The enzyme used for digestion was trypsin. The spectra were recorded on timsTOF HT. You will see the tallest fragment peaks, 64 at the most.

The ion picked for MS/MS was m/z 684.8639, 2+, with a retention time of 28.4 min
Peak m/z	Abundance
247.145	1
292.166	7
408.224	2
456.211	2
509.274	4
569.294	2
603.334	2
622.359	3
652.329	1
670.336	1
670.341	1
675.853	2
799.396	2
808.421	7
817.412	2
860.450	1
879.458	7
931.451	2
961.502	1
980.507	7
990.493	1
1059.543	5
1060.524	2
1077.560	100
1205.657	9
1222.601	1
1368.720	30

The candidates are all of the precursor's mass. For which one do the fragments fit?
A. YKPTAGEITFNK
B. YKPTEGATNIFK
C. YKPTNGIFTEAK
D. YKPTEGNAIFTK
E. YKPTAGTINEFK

Option A. b and y ions matched to peaks: 13 for A, 8 for B, 7 for C, 7 for D and 8 for E.

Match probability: 0.99
Identified fragments: b2 at 292.166, y3 at 408.224, int. PTAGE at 456.211, y4 at 509.274, int. PTAGEI at 569.294, y11(2+) at 603.334, y5 at 622.359, p-18(2+) at 675.853, y7 at 808.421, b8 at 860.450, y8 at 879.458, b9 at 961.502, y9 at 980.507, y10-18 at 1059.543, y10-17 at 1060.524, y10 at 1077.560, y11 at 1205.657, b11 at 1222.601, p at 1368.720